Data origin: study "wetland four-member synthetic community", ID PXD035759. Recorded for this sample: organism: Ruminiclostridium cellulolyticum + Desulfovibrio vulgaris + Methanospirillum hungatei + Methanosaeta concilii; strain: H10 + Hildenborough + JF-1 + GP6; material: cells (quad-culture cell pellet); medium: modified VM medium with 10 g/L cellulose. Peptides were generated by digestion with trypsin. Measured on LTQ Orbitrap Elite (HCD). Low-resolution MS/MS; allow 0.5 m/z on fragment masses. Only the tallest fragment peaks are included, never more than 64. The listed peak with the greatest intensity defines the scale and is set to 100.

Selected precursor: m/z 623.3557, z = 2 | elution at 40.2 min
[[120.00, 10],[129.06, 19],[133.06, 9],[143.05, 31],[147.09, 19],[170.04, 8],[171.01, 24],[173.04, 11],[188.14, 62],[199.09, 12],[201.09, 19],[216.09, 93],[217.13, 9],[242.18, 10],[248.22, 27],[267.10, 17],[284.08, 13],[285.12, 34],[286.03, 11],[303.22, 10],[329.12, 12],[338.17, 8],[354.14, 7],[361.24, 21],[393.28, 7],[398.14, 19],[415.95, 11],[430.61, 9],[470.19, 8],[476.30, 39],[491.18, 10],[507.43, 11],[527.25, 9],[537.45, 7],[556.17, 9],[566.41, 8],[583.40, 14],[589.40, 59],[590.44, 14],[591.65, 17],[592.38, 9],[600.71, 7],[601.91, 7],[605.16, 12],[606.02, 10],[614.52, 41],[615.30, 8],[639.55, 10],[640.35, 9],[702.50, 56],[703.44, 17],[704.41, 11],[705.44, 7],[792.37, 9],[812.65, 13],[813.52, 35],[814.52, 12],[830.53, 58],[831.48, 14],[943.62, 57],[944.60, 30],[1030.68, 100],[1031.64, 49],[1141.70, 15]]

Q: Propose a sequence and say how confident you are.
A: NTSLQILDITK
Certainty: 0.99

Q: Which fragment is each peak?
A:
147.09 y1
248.22 y2
361.24 y3
476.30 y4
589.40 y5
702.50 y6
830.53 y7
415.95 y7^2
943.62 y8
1030.68 y9
566.41 y10^2
216.09 b2
303.22 b3
129.06 y1-H2O
813.52 y7-NH3
199.09 b2-NH3
285.12 b3-H2O
398.14 b4-H2O
527.25 b5-NH3
188.14 a2
614.52 p-H2O^2
590.44 y5 iso1
703.44 y6 iso1
814.52 y7-NH3 iso1
831.48 y7 iso1
944.60 y8 iso1
1031.64 y9 iso1